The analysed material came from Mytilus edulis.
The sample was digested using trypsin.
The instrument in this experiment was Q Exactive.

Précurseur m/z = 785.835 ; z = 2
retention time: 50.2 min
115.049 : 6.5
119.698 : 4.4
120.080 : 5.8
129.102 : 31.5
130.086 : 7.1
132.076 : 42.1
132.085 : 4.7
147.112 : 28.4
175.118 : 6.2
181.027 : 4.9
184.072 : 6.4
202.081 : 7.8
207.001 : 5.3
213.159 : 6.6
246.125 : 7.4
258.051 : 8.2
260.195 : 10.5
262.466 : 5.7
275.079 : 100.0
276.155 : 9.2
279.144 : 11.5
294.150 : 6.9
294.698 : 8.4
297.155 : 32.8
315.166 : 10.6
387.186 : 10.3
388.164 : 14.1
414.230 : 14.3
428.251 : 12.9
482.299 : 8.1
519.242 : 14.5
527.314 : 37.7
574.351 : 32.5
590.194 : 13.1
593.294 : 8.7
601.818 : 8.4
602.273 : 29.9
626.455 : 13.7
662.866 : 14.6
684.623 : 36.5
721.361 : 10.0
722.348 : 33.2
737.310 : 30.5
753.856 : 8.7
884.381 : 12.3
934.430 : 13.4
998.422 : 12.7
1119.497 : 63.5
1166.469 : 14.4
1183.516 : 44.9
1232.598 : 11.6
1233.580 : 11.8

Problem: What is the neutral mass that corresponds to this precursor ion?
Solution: A neutral mass of 1569.655 Da follows from (m/z − 1.00728) × 2.

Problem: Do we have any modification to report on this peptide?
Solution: Reportable modification: yes; carbamidomethylation on C2 and oxidation on M9.

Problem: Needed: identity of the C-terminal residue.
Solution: K, lysine.

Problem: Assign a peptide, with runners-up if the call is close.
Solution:
- NC(cam)IGQNFAM(ox)NEEK (very strong, 99%)

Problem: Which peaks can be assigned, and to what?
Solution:
- immonium F, 120.080
- y_1-H2O, 129.102
- y_1-NH3, 130.086
- y_1, 147.112
- b_2-NH3, 258.051
- b_2, 275.079
- y_2, 276.155
- y_3-H2O, 387.186
- b_3, 388.164
- y_4, 519.242
- y_5-CH4SO, 602.273
- y_6, 737.310
- y_7, 884.381
- y_8-CH4SO, 934.430
- y_8, 998.422
- y_10-CH4SO, 1119.497
- b_10, 1166.469
- y_10, 1183.516

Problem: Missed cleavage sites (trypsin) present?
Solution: The peptide contains none.

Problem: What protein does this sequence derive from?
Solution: CYP4B1 (MEDL_21671, A0A8S3RKW4), residues 362 to 374 (not unique: other genes encoding it, 2).

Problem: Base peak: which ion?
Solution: The ion at m/z 275.079 is b_2, corresponding to the first 2 residues (NC), charge 1+.

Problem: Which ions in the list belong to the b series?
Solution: b2, b3 and b10.